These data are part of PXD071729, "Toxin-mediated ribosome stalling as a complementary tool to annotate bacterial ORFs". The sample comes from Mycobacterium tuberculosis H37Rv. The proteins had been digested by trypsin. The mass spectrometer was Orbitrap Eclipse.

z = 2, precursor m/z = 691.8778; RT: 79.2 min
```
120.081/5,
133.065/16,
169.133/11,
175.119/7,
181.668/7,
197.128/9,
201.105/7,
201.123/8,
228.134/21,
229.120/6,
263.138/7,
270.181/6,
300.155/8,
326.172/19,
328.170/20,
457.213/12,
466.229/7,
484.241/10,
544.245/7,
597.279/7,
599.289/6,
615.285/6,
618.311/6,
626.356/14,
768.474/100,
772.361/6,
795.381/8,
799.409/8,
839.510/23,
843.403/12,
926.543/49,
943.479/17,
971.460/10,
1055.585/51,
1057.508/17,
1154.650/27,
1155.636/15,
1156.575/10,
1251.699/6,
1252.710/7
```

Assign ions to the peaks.
m/z 175.119: y1
m/z 768.474: y8
m/z 839.510: y9
m/z 926.543: y10
m/z 1055.585: y11
m/z 1154.650: y12
m/z 1251.699: y13
m/z 626.356: y13²⁺
m/z 328.170: b3
m/z 457.213: b4
m/z 544.245: b5
m/z 615.285: b6
m/z 201.105: a2
m/z 169.133: internal PV-CO
m/z 197.128: internal PV
m/z 201.123: internal VE-CO
m/z 229.120: internal VE
m/z 326.172: internal PVE
m/z 484.241: internal PVESA
m/z 1252.710: y13 iso1

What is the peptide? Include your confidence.
MPVESAPAALAAVR
Conf.: confident